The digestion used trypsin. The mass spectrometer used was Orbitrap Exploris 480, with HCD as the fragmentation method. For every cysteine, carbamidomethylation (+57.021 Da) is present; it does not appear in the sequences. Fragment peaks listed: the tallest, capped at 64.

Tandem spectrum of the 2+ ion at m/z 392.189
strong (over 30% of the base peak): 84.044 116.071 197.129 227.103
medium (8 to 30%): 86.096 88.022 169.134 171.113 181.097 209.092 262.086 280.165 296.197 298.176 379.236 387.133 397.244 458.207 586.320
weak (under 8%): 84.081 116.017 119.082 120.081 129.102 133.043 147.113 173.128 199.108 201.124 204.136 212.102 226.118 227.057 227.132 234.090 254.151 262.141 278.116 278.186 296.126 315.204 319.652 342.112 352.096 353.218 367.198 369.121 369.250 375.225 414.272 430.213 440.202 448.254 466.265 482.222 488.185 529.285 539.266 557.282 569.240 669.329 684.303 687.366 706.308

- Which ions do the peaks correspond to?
  y1 116.07; y2 227.10; y3 387.13; y4 488.19; y6 684.30; b2 197.13; b3 296.20; b4 397.24; y2-H2O 209.09; y3-H2O 369.12; y5-H2O 569.24; b3-H2O 278.19; b4-H2O 379.24; b5-H2O 539.27; a2 169.13; a4 369.25; int VT-CO 173.13; int VT 201.12; int TC-CO 234.09; int TC 262.09; int PVT-H2O 280.17; int PVT 298.18; int PVTC 458.21; imm(C(cam)) 133.04

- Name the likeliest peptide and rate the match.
  VPVTCQ[Ammonia-loss]P - high